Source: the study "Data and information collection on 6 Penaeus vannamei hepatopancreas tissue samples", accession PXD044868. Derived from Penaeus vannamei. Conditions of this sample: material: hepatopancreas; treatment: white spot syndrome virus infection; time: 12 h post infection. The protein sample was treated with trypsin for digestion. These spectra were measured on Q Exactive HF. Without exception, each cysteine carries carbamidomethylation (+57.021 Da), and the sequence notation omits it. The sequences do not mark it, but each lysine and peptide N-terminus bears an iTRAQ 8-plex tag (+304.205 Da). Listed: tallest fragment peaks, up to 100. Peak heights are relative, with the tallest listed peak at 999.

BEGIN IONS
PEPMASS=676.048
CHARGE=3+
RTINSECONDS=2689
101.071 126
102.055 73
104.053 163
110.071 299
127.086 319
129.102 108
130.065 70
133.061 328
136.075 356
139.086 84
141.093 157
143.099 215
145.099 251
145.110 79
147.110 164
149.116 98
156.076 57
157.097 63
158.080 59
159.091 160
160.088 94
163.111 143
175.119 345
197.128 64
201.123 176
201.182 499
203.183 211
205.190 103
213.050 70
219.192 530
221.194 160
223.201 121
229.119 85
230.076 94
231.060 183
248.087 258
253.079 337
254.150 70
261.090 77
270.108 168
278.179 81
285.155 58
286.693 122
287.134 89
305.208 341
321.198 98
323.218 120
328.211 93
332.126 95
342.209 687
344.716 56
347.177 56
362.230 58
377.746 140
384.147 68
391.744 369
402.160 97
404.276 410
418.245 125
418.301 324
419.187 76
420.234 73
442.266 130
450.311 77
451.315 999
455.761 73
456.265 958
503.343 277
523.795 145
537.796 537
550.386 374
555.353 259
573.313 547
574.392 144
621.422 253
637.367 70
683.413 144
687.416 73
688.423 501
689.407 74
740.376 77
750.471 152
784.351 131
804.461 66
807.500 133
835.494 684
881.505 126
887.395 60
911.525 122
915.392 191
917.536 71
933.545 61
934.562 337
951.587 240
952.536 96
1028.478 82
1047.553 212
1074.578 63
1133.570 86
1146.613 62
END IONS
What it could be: {"LHQVEYAMEAVK": 0.99}
Calculated monoisotopic mass: 2025.1179 Da
Share of listed intensity explained: 37%
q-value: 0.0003
From protein: Proteasome subunit alpha type (C7M84_005463, A0A3R7MGN6)
Position in protein: 19-30
Organism: Penaeus vannamei
Order not shown by the fragments: none
Annotated peaks: 101.071 (imm. Q), 102.055 (imm. E), 104.053 (imm. M), 110.071 (imm. H), 136.075 (imm. Y), 278.179 (b2++), 332.126 (AME internal), 342.209 (b3++), 391.744 (b4++), 418.301 (b1), 451.315 (y1), 456.265 (b5++), 537.796 (b6++), 550.386 (y2), 555.353 (b2), 573.313 (b7++), 621.422 (y3), 683.413 (b3), 750.471 (y4), 881.505 (y5), 911.525 (b5), 952.536 (y6), 1074.578 (b6)